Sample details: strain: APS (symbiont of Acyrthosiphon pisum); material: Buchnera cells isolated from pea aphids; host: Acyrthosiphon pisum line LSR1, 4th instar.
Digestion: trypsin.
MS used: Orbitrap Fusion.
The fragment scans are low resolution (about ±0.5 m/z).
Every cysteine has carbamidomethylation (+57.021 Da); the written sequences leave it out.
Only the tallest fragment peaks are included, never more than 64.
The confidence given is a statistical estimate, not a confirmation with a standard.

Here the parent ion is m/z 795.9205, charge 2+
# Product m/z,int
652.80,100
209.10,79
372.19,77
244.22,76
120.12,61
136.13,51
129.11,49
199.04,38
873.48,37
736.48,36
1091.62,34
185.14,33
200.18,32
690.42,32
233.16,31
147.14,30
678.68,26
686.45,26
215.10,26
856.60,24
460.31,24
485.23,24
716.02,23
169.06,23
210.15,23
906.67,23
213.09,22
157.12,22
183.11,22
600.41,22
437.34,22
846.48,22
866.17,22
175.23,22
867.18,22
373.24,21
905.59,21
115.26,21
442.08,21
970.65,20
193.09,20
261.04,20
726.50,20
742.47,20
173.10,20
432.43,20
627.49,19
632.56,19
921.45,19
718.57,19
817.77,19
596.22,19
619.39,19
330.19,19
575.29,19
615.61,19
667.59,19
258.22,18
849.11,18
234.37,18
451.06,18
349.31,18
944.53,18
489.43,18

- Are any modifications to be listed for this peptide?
  Yes, modified as follows: oxidation on M6.

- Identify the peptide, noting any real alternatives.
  {"AHYILM(ox)NIEVFPK": "very strong, 99%"}

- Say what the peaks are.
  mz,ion
147.14,y1
244.22,y2
619.39,y5
846.48,y7
209.10,b2
372.19,b3
485.23,b4
129.11,y1-H2O
944.53,a8
120.12,imm(F)
136.13,imm(Y)